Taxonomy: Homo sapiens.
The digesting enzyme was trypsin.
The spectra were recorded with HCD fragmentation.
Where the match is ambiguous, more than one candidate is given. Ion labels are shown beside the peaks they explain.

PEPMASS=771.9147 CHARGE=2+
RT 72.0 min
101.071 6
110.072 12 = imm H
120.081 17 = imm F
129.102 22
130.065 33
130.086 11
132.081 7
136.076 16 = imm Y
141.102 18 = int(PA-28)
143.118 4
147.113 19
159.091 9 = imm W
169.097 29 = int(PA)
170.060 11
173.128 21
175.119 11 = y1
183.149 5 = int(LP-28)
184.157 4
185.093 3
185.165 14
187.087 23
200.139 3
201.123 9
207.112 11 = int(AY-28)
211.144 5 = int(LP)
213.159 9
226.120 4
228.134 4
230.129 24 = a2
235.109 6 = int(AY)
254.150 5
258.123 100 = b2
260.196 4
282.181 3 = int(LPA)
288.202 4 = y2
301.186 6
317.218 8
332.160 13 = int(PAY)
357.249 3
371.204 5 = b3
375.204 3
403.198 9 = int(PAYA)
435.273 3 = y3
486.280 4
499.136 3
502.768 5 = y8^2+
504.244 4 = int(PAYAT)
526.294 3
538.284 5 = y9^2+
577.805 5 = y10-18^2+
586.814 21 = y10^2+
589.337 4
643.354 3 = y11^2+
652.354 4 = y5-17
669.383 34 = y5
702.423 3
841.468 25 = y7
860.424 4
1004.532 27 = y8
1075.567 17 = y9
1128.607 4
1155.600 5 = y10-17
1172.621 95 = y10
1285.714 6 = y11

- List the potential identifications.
  AWLPAYATPHFIR
Estimated confidence: 0.99
Other candidates: none close

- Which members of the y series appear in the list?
  y1, y2, y3, y5, y7, y8, y9, y10 and y11.

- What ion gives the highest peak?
  Assignment for m/z 258.123: b2, i.e. the first 2 residues (AW), charge 1+.